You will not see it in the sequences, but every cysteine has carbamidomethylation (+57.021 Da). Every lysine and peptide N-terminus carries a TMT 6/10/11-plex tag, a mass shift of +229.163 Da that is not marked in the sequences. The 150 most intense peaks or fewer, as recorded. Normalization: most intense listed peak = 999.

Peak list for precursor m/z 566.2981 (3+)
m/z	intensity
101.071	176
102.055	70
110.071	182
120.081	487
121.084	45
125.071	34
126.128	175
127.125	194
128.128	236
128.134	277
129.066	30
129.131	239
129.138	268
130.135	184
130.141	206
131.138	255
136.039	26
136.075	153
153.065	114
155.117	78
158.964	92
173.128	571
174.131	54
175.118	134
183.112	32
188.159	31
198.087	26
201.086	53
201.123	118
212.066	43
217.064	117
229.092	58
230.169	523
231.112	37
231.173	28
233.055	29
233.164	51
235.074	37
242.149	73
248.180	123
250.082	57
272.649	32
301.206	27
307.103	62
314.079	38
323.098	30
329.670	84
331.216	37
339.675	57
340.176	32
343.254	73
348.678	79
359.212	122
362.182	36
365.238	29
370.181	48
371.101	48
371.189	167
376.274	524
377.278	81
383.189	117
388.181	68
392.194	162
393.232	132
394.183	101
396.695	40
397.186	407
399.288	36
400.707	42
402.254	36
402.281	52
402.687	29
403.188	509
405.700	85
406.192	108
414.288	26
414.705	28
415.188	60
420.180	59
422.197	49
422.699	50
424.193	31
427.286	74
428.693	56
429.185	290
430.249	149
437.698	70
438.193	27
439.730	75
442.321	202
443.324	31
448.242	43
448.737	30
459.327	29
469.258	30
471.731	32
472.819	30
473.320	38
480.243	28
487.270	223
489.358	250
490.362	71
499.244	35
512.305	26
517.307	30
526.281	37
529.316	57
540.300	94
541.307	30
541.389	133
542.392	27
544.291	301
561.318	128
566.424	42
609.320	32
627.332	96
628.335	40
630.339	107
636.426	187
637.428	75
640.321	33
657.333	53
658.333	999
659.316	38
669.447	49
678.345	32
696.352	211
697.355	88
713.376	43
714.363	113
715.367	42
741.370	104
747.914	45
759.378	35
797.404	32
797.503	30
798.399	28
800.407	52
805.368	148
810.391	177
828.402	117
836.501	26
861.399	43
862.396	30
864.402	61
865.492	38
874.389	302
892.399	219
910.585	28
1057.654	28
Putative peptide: YFSSM[+15.9949]AEFLK
Reliability: 90%
Molecular formula: C74[13C]8H123N13[15N]2O21S
Monoisotopic mass: 1695.8948 Da
Mass error: -13.1 ppm
Explained intensity: 35%
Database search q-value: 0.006
Taxon: Mus musculus
Neutral mass: 1695.872 Da
Residues whose order the peaks leave open: A6-E7
Assignments:
- Imm-E, 102.055
- Imm-F, 120.081
- Imm-F M+1, 121.084
- reporter ion, 126.128
- reporter ion, 127.125
- reporter ion, 128.128
- reporter ion, 128.134
- reporter ion, 129.131
- reporter ion, 129.138
- reporter ion, 130.135
- reporter ion, 130.141
- reporter ion, 131.138
- Imm-Y, 136.075
- tag ion, 230.169
- tag ion M+1, 231.173
- a1, 365.238
- y1, 376.274
- y1 M+1, 377.278
- b1, 393.232
- y2, 489.358
- y2 M+1, 490.362
- a2, 512.305
- b2, 540.300
- b2 M+1, 541.307
- b3-H2O, 609.320
- b3, 627.332
- b3 M+1, 628.335
- y3, 636.426
- y3 M+1, 637.428
- b4-H2O, 696.352
- b4-H2O M+1, 697.355
- b4, 714.363
- b4 M+1, 715.367
- b5-CH4SO, 797.404
- y5, 836.501
- b5, 861.399
- b5 M+1, 862.396

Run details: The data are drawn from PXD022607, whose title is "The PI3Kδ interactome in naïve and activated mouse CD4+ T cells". Species of origin: Mus musculus. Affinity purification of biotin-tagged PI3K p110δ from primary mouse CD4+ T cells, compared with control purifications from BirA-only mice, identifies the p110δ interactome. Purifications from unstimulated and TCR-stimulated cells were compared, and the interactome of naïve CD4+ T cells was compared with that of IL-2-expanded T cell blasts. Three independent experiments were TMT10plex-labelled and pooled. Recorded for this sample: material: CD4+ T cell blasts; extract: streptavidin affinity purification; mixed: p110δ-AviTag vs control pull-down, unstimulated vs TCR-stimulated. The enzyme used for digestion was trypsin. Acquisition: HCD on Q Exactive Plus.